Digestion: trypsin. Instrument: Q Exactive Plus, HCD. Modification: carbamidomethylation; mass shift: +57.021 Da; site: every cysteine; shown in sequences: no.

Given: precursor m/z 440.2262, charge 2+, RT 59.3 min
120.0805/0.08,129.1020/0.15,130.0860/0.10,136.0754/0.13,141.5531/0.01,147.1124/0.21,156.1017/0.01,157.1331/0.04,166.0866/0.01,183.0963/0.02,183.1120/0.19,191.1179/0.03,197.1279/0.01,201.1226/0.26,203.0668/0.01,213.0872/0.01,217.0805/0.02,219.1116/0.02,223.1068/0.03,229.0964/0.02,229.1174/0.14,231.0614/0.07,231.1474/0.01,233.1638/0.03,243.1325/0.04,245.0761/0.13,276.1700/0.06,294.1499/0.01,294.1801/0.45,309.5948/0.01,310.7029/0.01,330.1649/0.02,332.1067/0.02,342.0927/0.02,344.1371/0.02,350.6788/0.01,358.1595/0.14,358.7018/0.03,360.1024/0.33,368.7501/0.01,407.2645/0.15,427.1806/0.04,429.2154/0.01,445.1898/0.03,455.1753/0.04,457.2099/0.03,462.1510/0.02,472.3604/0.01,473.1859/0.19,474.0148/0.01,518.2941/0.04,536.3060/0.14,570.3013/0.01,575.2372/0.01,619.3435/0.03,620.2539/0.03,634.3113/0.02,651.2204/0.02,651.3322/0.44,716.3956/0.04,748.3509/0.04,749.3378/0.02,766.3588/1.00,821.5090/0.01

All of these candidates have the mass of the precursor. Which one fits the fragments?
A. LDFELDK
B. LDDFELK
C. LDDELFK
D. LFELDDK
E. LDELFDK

C; LDDELFK. Matched b and y ions stand at 4 for A, 6 for B, 8 for C, 2 for D and 5 for E.

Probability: 99%
Fragment assignments: [(147.1124, "y_1"), (294.1801, "y_2"), (407.2645, "y_3"), (536.3060, "y_4"), (651.3322, "y_5"), (766.3588, "y_6"), (229.1174, "b_2"), (473.1859, "b_4"), (129.1020, "y_1-H2O"), (130.0860, "y_1-NH3"), (276.1700, "y_2-H2O"), (518.2941, "y_4-H2O"), (634.3113, "y_5-NH3"), (748.3509, "y_6-H2O"), (749.3378, "y_6-NH3"), (455.1753, "b_4-H2O"), (201.1226, "a_2"), (445.1898, "a_4"), (203.0668, "internal DD-CO"), (217.0805, "internal DE-CO"), (231.0614, "internal DD"), (243.1325, "internal EL"), (245.0761, "internal DE"), (342.0927, "internal DDE-H2O"), (358.1595, "internal DEL"), (360.1024, "internal DDE"), (120.0805, "immonium F")]